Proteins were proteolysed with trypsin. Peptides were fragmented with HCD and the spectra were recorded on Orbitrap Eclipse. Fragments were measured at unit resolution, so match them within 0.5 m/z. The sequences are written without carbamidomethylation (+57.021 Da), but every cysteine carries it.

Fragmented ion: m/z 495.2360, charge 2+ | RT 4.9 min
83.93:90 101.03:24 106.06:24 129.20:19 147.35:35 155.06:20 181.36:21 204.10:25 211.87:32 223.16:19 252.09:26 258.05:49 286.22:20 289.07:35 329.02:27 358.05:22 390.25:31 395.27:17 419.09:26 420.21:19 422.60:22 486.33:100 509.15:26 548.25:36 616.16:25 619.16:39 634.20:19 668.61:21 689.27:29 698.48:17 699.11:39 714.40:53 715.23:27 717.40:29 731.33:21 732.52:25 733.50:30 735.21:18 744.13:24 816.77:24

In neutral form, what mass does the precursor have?
Result 988.457 Da; calc: (m/z − 1.00728) × 2.

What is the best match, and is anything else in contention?
QQNAESQGK (99%)

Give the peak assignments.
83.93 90 ?
101.03 24 a1
106.06 24 ?
129.20 19 ?
147.35 35 y1
155.06 20 ?
181.36 21 ?
204.10 25 y2
211.87 32 ?
223.16 19 ?
252.09 26 ?
258.05 49 ?
286.22 20 ?
289.07 35 ?
329.02 27 ?
358.05 22 ?
390.25 31 ?
395.27 17 ?
419.09 26 y4
420.21 19 ?
422.60 22 ?
486.33 100 prec-H2O²⁺
509.15 26 ?
548.25 36 y5
616.16 25 ?
619.16 39 y6
634.20 19 ?
668.61 21 ?
689.27 29 ?
698.48 17 ?
699.11 39 ?
714.40 53 ?
715.23 27 ?
717.40 29 ?
731.33 21 ?
732.52 25 ?
733.50 30 y7
735.21 18 ?
744.13 24 ?
816.77 24 ?

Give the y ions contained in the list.
y1, y2, y4, y5, y6 and y7.

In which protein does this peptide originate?
Actin filament-associated protein 1-like 2 (AFAP1L2, Q8N4X5), residues 65 to 73.